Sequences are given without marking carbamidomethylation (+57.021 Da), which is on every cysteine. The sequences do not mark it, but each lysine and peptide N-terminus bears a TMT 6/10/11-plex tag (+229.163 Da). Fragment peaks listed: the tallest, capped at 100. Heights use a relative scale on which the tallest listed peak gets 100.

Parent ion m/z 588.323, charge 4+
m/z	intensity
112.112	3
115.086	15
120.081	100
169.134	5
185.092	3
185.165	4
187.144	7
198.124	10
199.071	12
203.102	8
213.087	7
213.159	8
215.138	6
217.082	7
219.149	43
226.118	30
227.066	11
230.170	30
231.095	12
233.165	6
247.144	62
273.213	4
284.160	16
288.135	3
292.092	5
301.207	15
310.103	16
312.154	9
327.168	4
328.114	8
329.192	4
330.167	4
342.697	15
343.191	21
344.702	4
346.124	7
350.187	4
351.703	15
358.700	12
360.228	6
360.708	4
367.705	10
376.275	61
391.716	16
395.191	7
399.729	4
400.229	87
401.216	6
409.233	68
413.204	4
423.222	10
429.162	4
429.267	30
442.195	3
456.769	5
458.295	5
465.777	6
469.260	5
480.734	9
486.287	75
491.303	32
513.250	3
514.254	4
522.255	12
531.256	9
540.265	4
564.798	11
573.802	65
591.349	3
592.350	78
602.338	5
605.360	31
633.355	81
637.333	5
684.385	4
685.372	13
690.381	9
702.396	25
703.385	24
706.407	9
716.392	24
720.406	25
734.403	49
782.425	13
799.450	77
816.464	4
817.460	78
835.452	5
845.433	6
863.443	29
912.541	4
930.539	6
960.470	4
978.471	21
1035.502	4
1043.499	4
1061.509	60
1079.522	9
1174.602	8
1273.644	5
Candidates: none found
Precursor neutral mass: 2349.263 Da

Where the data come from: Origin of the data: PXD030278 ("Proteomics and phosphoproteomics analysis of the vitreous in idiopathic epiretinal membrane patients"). The sample analysed here came from Homo sapiens. The sample: material: vitreous humor. The proteins had been digested by trypsin. Peptides were fragmented with HCD and the spectra were recorded on Orbitrap Exploris 480.